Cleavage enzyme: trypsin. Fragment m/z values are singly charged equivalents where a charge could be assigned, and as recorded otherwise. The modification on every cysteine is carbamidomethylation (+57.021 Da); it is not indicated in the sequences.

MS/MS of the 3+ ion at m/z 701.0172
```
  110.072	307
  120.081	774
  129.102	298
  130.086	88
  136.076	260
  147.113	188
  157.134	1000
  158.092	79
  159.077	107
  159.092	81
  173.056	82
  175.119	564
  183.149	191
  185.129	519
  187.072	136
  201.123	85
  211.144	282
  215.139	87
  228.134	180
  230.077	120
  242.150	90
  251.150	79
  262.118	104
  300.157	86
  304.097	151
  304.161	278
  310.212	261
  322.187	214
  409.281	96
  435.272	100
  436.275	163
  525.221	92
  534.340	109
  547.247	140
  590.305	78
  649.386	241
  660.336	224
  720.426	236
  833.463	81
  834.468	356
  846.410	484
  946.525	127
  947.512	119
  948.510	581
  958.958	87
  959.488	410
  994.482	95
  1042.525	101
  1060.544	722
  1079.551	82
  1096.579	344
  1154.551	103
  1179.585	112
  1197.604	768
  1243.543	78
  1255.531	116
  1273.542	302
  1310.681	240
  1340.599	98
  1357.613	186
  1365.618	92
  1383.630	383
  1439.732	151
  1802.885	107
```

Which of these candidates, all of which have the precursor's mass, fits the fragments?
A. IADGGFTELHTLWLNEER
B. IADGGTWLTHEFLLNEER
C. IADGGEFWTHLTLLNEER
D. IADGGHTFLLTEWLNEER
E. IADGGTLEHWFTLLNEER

A, which is IADGGFTELHTLWLNEER. Series b and y, matched ions: 14 for A, 8 for B, 8 for C, 9 for D and 8 for E.

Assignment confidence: 99%
Ion assignments:
  110.072 Imm-H
  120.081 Imm-F
  157.134 a2
  158.092 y1-NH3
  159.077 internal-AD-CO
  159.092 Imm-W
  173.056 internal-DG
  175.119 y1
  185.129 b2
  187.072 internal-AD
  215.139 internal-TL
  228.134 internal-LN
  230.077 internal-DGG
  251.150 internal-LH
  262.118 internal-GGF
  300.157 b3
  304.161 y2
  547.247 y4
  590.305 y9-H2O²⁺
  660.336 y5
  846.410 y6
  958.958 y16²⁺
  959.488 y7
  994.482 y17²⁺
  1042.525 y8-H2O
  1060.544 y8
  1179.585 y9-H2O
  1197.604 y9
  1310.681 y10
  1439.732 y11